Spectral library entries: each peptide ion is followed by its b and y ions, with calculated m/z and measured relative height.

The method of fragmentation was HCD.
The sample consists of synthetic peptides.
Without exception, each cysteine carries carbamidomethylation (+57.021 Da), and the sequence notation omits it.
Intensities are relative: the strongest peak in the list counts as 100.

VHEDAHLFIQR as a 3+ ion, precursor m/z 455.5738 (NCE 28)
175.119|10 "y1"
237.135|36 "b2"
303.178|9 "y2"
338.711|4 "y5^2"
345.154|44 "b6^2"
366.177|3 "b3"
401.696|14 "b7^2"
407.240|15 "y6^2"
416.262|33 "y3"
442.759|33 "y7^2"
475.230|3 "b8^2"
481.204|12 "b4"
500.272|8 "y8^2"
552.241|17 "b5"
563.330|100 "y4"
564.793|56 "y9^2"
633.323|33 "y10^2"
676.414|62 "y5"
689.300|19 "b6"
802.384|1 "b7"
813.473|5 "y6"
999.537|4 "y8"

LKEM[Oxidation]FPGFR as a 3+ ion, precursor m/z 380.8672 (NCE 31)
175.119|16 "y1"
238.634|19 "y4^2"
242.186|5 "b2"
322.187|7 "y2"
371.229|5 "b3"
379.209|52 "y3"
476.262|100 "y4"
514.255|4 "y8^2"
518.264|6 "b4"
623.330|9 "y5"
665.333|2 "b5"
770.365|2 "y6"
899.408|2 "y7"

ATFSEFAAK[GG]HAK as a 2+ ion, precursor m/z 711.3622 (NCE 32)
147.113|13 "y1"
173.092|26 "b2"
218.150|17 "y2"
320.160|4 "b3"
355.209|50 "y3"
407.193|10 "b4"
443.748|13 "y7^2"
508.270|5 "y8^2"
536.235|5 "b5"
551.786|29 "y9^2"
597.347|34 "y4"
625.320|36 "y10^2"
668.384|60 "y5"
675.844|11 "y11^2"
739.421|87 "y6"
886.489|100 "y7"
1015.532|43 "y8"
1067.516|10 "b9"
1102.564|96 "y9"
1249.632|36 "y10"

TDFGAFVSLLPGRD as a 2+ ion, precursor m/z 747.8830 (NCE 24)
217.082|7 "b2"
347.167|3 "y3"
364.150|4 "b3"
421.172|5 "b4"
444.220|100 "y4"
492.209|18 "b5"
557.304|31 "y5"
639.277|15 "b6"
639.846|7 "y12^2"
670.388|13 "y6"
681.364|1 "b13^2"
738.346|15 "b7"
757.420|53 "y7"
825.378|3 "b8"
856.489|28 "y8"
938.462|5 "b9"
1003.557|23 "y9"
1051.546|10 "b10"
1074.594|4 "y10"
1131.616|9 "y11"
1278.684|2 "y12"

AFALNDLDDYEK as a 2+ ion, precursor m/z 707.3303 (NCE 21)
147.113|8 "y1"
219.113|66 "b2"
276.155|8 "y2"
290.150|90 "b3"
403.234|27 "b4"
439.219|8 "y3"
506.217|4 "y8^2"
517.277|10 "b5"
554.246|11 "y4"
562.759|12 "y9^2"
598.278|46 "y10^2"
632.304|7 "b6"
669.273|26 "y5"
671.812|19 "y11^2"
745.388|3 "b7"
782.357|22 "y6"
860.415|3 "b8"
897.384|32 "y7"
975.442|3 "b9"
1011.427|100 "y8"
1124.511|51 "y9"
1138.505|2 "b10"
1195.548|67 "y10"
1267.548|3 "b11"

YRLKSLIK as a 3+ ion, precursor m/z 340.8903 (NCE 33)
147.113|100 "y1"
260.197|60 "y2"
281.179|1 "b4^2"
320.172|90 "b2"
324.695|21 "b5^2"
373.281|13 "y3"
381.237|10 "b6^2"
429.300|3 "y7^2"
433.256|21 "b3"
460.313|27 "y4"
561.351|51 "b4"
588.408|3 "y5"
648.383|17 "b5"
761.467|13 "b6"

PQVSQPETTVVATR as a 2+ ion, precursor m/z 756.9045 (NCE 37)
175.119|6 "y1"
226.119|80 "b2"
276.167|2 "y2"
325.187|23 "b3"
347.204|5 "y3"
412.219|6 "b4"
446.272|4 "y4"
540.278|3 "b5"
545.341|3 "y5"
646.388|3 "y6"
747.436|11 "y7"
876.479|5 "y8"
973.531|100 "y9"
1101.590|11 "y10"
1188.622|39 "y11"
1287.690|25 "y12"
1415.749|1 "y13"

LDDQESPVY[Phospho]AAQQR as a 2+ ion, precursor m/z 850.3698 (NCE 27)
175.119|10 "y1"
229.118|7 "b2"
303.178|7 "y2"
344.145|7 "b3"
431.236|10 "y3"
472.204|15 "b4"
502.273|13 "y4"
506.734|10 "y8^2"
573.310|18 "y5"
601.246|19 "b5"
688.278|15 "b6"
816.340|21 "y6"
884.400|5 "b8"
1012.461|100 "y8"
1099.493|65 "y9"
1228.536|9 "y10"

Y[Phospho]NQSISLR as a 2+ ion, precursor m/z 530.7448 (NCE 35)
175.119|36 "y1"
288.203|16 "y2"
358.080|38 "b2"
375.235|100 "y3"
486.138|14 "b3"
488.319|41 "y4"
573.170|2 "b4"
575.351|98 "y5"
703.410|59 "y6"
817.453|9 "y7"

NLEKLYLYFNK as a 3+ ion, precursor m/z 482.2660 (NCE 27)
147.113|7 "y1"
228.134|15 "b2"
261.156|23 "y2"
286.147|15 "y4^2"
342.689|6 "y5^2"
357.177|4 "b3"
381.213|2 "b6^2"
408.224|48 "y3"
424.221|3 "y6^2"
485.272|2 "b4"
544.811|13 "y8^2"
571.287|100 "y4"
598.356|11 "b5"
609.332|24 "y9^2"
665.874|15 "y10^2"
684.372|37 "y5"
761.419|13 "b6"
847.435|21 "y6"
874.503|5 "b7"
960.519|18 "y7"
1088.614|1 "y8"